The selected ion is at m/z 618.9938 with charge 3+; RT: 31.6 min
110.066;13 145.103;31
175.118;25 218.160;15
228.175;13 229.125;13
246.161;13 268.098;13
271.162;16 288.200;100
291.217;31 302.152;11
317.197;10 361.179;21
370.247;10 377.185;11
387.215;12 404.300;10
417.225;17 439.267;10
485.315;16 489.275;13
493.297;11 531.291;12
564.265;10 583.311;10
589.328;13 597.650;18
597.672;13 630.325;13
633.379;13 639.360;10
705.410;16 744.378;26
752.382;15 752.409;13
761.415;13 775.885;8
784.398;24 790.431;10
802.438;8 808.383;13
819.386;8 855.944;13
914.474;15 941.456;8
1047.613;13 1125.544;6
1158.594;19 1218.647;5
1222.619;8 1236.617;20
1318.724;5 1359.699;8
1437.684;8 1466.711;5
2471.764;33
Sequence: (itraq4)-TDK(itraq4)PFGINGSM(ox)DLR, firm
Molecular formula: C74[13C]6H131N21[15N]2O25S
Mass error: +2.5 ppm
Bond coverage: 7 of 13
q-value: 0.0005
Annotation: y1 at 175.12, y2 at 288.20, y10 at 1125.54, y11 at 1222.62, b1 at 246.16, b2 at 361.18, b3 at 633.38, b3^2 at 317.20, b7 at 1047.61, b12^2 at 784.40, y6-64 at 630.33, y9-64 at 914.47, y11-64 at 1158.59, b12-17^2 at 775.89, a1 at 218.16, internal-PFG at 302.15

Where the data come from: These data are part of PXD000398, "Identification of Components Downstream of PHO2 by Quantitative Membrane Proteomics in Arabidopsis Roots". Species sampled: Arabidopsis thaliana. Sample details: material: root; fraction: SCX fraction 48. The protease here was trypsin. Spectra were acquired on TripleTOF 5600.